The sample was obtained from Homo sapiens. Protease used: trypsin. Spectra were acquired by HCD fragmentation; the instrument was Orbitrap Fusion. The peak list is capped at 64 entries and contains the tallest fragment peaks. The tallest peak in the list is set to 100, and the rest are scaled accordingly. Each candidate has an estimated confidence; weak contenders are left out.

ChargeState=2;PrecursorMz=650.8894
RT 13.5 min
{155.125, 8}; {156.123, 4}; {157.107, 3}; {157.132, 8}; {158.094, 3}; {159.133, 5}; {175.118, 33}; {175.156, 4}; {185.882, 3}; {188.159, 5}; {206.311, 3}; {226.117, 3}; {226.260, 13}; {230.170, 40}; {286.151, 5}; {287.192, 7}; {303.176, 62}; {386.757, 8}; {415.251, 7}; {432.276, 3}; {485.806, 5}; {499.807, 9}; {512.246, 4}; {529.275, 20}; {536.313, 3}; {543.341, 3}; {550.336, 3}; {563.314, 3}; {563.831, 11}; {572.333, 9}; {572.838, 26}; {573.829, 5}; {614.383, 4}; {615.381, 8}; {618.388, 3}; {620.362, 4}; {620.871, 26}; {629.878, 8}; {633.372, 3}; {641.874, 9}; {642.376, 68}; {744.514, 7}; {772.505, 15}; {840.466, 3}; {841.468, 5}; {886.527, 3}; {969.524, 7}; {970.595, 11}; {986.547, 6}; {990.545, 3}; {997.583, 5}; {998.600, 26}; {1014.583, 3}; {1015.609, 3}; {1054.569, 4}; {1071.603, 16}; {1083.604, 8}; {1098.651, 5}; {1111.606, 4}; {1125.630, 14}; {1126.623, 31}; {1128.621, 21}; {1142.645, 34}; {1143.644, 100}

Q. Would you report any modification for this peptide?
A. Yes. The peptide carries the following: a TMT 6/10/11-plex tag on the N-terminus and a TMT 6/10/11-plex tag on K3.

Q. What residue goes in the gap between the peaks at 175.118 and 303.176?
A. Gap 128.058: glutamine (Q), residue mass 128.059.

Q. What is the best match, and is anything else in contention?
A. (tmt)-GQK(tmt)PEQR (95%)

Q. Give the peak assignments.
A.
157.107  y(1)-H2O+
158.094  y(1)-NH3+
175.118  y(1)+
230.170  whole tag
286.151  y(2)-NH3+
287.192  b(1)+
303.176  y(2)+
415.251  b(2)+
499.807  b(5)++
512.246  y(4)-NH3+
529.275  y(4)+
563.831  b(6)++
641.874  p-H2O++
642.376  p-NH3++
744.514  a(3)+
772.505  b(3)+
886.527  y(5)+
998.600  b(5)+
1014.583  y(6)+